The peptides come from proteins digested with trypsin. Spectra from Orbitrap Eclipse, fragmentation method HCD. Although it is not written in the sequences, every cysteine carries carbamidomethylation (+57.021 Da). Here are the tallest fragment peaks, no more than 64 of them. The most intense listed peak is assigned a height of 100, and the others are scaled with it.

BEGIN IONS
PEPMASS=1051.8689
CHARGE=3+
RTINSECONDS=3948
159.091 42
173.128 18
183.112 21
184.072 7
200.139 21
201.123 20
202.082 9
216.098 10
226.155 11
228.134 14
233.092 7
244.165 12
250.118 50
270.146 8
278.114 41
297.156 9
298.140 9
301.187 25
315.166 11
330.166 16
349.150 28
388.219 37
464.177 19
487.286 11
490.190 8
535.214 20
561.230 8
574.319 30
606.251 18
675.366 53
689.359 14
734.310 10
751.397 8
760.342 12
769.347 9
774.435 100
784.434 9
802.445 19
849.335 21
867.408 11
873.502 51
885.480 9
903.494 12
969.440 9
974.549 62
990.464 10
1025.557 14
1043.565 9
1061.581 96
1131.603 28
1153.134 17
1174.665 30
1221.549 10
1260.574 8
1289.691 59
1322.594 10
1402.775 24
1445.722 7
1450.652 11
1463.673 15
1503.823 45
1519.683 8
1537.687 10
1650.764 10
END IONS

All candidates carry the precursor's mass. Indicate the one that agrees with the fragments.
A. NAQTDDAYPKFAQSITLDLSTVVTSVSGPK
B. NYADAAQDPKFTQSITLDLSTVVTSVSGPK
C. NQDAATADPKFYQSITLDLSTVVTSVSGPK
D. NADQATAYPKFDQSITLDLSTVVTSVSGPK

Option B.

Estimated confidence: very strong
Fragment ions: 774.435 y8 | 1061.581 y11 | 974.549 y10 | 1289.691 y13 | 675.366 y7 | 873.502 y9 | 250.118 a2 | 1503.823 y15 | 278.114 b2 | 388.219 y4 | 1174.665 y12 | 574.319 y6 | 349.150 b3 | 301.187 y3 | 1402.775 y14 | 849.335 b8 | 183.112 internal SI-H2O | 535.214 b5 | 201.123 internal SI | 464.177 b4 | 173.128 internal SI-CO | 606.251 b6 | 1153.134 y22^2 | 330.166 internal TLD | 689.359 internal PKFTQS | 244.165 y2 | 760.342 b14-H2O^2 | 867.408 b16-H2O^2 | 226.155 y2-H2O | 1450.652 b13 | 487.286 y5 | 1221.549 b11 | 1650.764 b15 | 1537.687 b14 | 216.098 internal QS | 734.310 b7 | 1322.594 b12 | 990.464 b18^2 | 769.347 b14^2 | 1043.565 y11-H2O | 1519.683 b14-H2O